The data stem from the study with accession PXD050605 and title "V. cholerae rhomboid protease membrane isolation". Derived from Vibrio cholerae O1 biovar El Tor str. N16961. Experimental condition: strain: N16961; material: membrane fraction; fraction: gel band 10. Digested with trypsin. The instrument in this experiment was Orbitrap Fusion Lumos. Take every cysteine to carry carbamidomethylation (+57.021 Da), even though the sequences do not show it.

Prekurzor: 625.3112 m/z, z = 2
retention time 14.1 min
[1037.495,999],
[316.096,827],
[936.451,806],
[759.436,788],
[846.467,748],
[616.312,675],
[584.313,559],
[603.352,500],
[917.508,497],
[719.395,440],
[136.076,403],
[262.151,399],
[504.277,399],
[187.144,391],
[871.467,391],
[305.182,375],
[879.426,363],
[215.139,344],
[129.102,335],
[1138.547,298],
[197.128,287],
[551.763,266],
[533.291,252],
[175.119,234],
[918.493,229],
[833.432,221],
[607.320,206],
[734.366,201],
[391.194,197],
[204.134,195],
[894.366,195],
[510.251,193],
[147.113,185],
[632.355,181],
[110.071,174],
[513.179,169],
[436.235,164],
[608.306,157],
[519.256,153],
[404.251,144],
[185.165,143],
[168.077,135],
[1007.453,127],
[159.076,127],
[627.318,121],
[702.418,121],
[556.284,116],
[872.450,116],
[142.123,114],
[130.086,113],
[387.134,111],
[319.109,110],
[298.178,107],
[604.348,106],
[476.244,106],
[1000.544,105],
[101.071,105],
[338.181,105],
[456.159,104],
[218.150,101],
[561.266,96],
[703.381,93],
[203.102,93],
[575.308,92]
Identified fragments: 316.096 b3-NH3, 759.436 y7, 846.467 y8, 616.312 prec-H2O²⁺, 603.352 y5, 917.508 y9, 262.151 y2, 504.277 y4, 175.119 y1, 391.194 y3, 168.077 b2-H2O, 702.418 y6, 387.134 b4-NH3, 1000.544 y10-CH4SO, 101.071 a1
Candidates, best first:
* QGM(ox)ASGVVIESR, probability 99%
Modified residues: oxidation on M3
Chemical formula: C50H88N16O19S
Matched intensity: 34%
Backbone bonds with an ion: 9 of 11
Protein's organism: Vibrio cholerae
Stretches of unproven order: Q1-M3